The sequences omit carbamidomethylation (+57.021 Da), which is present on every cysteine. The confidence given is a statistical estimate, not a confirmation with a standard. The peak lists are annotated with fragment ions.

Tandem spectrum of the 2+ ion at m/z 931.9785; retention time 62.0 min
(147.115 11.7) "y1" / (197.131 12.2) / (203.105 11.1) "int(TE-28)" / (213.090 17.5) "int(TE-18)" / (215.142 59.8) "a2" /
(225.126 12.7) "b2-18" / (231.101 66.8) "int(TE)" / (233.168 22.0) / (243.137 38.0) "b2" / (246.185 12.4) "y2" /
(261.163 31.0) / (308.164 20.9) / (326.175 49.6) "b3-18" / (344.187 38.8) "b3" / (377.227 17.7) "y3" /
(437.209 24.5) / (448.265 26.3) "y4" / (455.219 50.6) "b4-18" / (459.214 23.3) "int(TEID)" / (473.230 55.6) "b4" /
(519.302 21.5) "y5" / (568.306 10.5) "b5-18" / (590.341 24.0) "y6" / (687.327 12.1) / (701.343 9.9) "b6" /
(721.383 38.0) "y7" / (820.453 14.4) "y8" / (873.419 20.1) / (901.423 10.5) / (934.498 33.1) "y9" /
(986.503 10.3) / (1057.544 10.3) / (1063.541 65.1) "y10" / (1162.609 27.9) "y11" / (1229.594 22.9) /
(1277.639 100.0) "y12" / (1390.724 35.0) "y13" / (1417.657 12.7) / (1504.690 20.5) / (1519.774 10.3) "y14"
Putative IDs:
1) EITEIDVENVMAAAMVK (confidence 99%)
Theoretical neutral mass: 1861.9165 Da | Mass error: +13.9 ppm | Bonds covered: 15 of 16 | Measured neutral mass: 1861.942 Da
Another precursor seems to contribute: FLVSGMGDALSTYFEAR/2 at m/z 932.46, with b2 261.163, y7 873.419, y8 986.503, y9 1057.544, y11 1229.594, y13 1417.657, y14 1504.690

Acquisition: Conditions of this sample: material: bacterial cells; medium: meat simulation medium; time: exponential growth phase. Digest: trypsin. Acquired on Q Exactive HF-X with HCD.